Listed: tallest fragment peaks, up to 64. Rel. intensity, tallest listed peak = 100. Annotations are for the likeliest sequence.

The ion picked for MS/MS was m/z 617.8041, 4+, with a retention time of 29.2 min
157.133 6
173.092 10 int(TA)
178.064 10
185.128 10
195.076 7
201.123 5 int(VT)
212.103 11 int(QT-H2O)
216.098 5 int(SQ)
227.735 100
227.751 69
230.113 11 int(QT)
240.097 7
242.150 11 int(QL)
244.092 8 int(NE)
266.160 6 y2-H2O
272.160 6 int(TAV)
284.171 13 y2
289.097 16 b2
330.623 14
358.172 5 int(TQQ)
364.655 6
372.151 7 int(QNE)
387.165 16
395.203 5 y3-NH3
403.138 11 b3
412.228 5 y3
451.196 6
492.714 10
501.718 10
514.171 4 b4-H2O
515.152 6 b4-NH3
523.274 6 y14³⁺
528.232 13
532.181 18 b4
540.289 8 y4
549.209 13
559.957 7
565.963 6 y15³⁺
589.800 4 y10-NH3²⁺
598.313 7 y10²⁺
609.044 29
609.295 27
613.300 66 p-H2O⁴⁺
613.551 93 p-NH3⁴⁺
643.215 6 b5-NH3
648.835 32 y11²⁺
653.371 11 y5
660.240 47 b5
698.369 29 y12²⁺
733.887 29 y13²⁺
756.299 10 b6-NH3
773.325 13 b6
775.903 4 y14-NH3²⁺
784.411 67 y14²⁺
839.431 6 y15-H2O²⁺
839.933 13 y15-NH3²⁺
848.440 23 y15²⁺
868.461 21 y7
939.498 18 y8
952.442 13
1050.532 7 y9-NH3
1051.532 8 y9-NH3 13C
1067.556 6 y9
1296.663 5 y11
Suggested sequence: C[Carbamidomethyl]QNEQLQTAVTQQASQIQQHK
P(correct): 0.99
Molecular formula: C100H166N34O37S | Error: -0.0 ppm | Intensity explained: 66% | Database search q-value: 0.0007 | Neutral mass: 2467.187 Da

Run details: The protein sample was treated with trypsin for digestion. Fragmentation = HCD.